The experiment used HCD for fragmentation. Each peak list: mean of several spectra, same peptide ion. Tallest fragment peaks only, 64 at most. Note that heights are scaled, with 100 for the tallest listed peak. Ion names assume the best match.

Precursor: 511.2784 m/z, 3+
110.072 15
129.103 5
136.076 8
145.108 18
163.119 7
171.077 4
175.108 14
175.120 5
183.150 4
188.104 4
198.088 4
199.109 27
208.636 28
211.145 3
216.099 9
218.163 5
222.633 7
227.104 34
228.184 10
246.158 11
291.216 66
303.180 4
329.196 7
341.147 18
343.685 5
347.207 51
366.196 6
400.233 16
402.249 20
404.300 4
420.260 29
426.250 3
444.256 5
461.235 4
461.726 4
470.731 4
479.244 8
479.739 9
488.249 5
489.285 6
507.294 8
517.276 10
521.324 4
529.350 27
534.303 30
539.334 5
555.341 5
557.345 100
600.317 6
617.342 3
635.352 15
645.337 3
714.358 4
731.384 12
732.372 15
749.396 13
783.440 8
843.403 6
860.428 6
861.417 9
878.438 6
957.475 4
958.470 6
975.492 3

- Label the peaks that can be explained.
  291.216 -> y1, 420.260 -> y2, 534.303 -> y3, 635.352 -> y4, 749.396 -> y5, 878.438 -> y6, 975.492 -> y7, 488.249 -> y7++, 246.158 -> b1, 347.207 -> b2, 444.256 -> b3, 557.345 -> b4, 783.440 -> b6, 402.249 -> y2-H2O, 517.276 -> y3-NH3, 617.342 -> y4-H2O, 731.384 -> y5-H2O, 732.372 -> y5-NH3, 366.196 -> y5-H2O++, 860.428 -> y6-H2O, 861.417 -> y6-NH3, 957.475 -> y7-H2O, 958.470 -> y7-NH3, 479.244 -> y7-H2O++, 479.739 -> y7-NH3++, 329.196 -> b2-H2O, 426.250 -> b3-H2O, 539.334 -> b4-H2O, 218.163 -> a1, 529.350 -> a4, 183.150 -> internal PL-CO, 188.104 -> internal NT-CO, 198.088 -> internal NT-H2O, 199.109 -> internal TP, 211.145 -> internal PL, 216.099 -> internal NT, 227.104 -> internal PE, 341.147 -> internal PEN, 145.108 -> tag ion

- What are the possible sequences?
  1. (itraq4)-TTPLPENTNEK(itraq4)	99%

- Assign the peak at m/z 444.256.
  The m/z 444.256 peak is b3, meaning the first 3 residues (TTP), charge 1+.

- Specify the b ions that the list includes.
  b1, b2, b3, b4 and b6.

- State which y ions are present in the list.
  y1, y2, y3, y4, y5, y6 and y7.